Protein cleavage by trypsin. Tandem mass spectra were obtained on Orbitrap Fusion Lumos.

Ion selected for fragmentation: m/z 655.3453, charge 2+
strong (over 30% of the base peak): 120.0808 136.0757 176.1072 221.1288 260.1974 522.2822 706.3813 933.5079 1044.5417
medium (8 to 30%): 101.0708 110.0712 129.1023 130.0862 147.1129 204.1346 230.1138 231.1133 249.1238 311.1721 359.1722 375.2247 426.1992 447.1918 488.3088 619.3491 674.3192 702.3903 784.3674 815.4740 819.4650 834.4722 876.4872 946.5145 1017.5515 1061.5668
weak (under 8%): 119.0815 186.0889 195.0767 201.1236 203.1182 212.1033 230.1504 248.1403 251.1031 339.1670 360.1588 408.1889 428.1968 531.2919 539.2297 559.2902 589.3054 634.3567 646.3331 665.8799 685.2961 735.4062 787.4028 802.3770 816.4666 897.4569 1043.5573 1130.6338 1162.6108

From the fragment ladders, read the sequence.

In neutral form, the 2+ precursor at m/z 655.3453 has a mass of 1308.676 Da.

y-ion series, C-terminus onward, starting at 19.018 (water plus a proton):
y1 147.1129: +128.0951 = K
y2 260.1974: +113.0845 = L/I
y3 375.2247: +115.0273 = D
y4 488.3088: +113.0841 = L/I
y5 619.3491: +131.0403 = M
y6 706.3813: +87.0322 = S
y7 819.4650: +113.0837 = L/I
y8 876.4872: +57.0222 = G
y9 933.5079: +57.0207 = G
y10 1061.5668: +128.0589 = Q
y11 1162.6108: +101.0440 = T
From: last y ion; to: whole peptide (MH+); difference: 147.07 = F

The peptide FTQGGLSMLDIK is the match, with a theoretical mass of 1308.675 Da. These steps cannot tell L from I.

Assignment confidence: confident
Explained peaks:
147.1129	y1
260.1974	y2
375.2247	y3
488.3088	y4
619.3491	y5
706.3813	y6
819.4650	y7
876.4872	y8
933.5079	y9
1061.5668	y10
531.2919	y10²⁺
1162.6108	y11
249.1238	b2
129.1023	y1-H2O
130.0862	y1-NH3
1043.5573	y10-H2O
1044.5417	y10-NH3
522.2822	y10-H2O²⁺
231.1133	b2-H2O
359.1722	b3-H2O
360.1588	b3-NH3
674.3192	b7-NH3
221.1288	a2
186.0889	internal-QG
201.1236	internal-LS
212.1033	internal-TQ-H2O
230.1138	internal-TQ
447.1918	internal-SMLD
101.0708	imm. Q
120.0808	imm. F
Probably co-isolated: AGYTKLTVIAMIIRNDGK (3+, m/z 655.37): y2 204.1346, y5 589.3054, b6 634.3567, y6 702.3903, b7 735.4062, y7 815.4740, b8 834.4722, y8 946.5145, y9 1017.5515, y10 1130.6338